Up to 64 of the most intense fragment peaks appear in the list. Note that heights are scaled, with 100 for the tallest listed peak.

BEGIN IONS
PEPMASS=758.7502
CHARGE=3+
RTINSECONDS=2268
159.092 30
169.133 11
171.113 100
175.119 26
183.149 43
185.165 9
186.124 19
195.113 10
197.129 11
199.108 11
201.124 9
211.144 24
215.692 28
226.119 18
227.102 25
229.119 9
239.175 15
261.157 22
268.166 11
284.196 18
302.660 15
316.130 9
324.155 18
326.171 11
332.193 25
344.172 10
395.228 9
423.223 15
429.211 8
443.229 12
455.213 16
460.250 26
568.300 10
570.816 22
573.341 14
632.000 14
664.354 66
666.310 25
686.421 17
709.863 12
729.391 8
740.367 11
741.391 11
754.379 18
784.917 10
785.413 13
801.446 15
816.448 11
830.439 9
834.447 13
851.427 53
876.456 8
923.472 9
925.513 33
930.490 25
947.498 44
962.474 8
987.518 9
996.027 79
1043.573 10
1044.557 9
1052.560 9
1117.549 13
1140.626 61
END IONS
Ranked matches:
  AVLPPEVGGEGKPLEDLIQANK (confidence 0.99)
Mods: none | Theoretical neutral mass: 2273.2267 Da | Error: +0.9 ppm | Explained intensity: 64% | Bond coverage: 14 of 21 | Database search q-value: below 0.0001 | From protein: Alpha tocopherol transfer protein (EmuJ_000757800, U6HVU4) | Protein's organism: Echinococcus multilocularis
Peak labels: {"b2": 171.113, "LP-CO internal": 183.149, "GK internal": 186.124, "PP internal": 195.113, "PE-CO internal": 199.108, "EV-CO internal": 201.124, "LP internal": 211.144, "PE internal": 227.102, "EV internal": 229.119, "y2": 261.157, "b3": 284.196, "PPE internal": 324.155, "PEV internal": 326.171, "y3": 332.193, "PPEV internal": 423.223, "y4-NH3": 443.229, "PLED internal": 455.213, "y4": 460.250, "PLEDL internal": 568.300, "y10^2": 570.816, "y5": 573.341, "y19^3": 664.354, "y6": 686.421, "y15^2": 784.917, "y15^2 iso1": 785.413, "y7": 801.446, "y16^2": 834.447, "y8": 930.490, "y18^2": 947.498, "y19-NH3^2": 987.518, "y19^2": 996.027, "y9": 1043.573, "y20^2": 1052.560, "y10": 1140.626}

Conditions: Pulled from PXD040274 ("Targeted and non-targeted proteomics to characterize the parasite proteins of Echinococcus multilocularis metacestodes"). Sample source (organism): Echinococcus multilocularis. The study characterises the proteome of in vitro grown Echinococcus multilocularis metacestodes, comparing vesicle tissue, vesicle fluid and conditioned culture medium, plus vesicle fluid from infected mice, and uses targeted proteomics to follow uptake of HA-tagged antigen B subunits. The enzyme used for digestion was trypsin. Spectra were acquired by HCD fragmentation.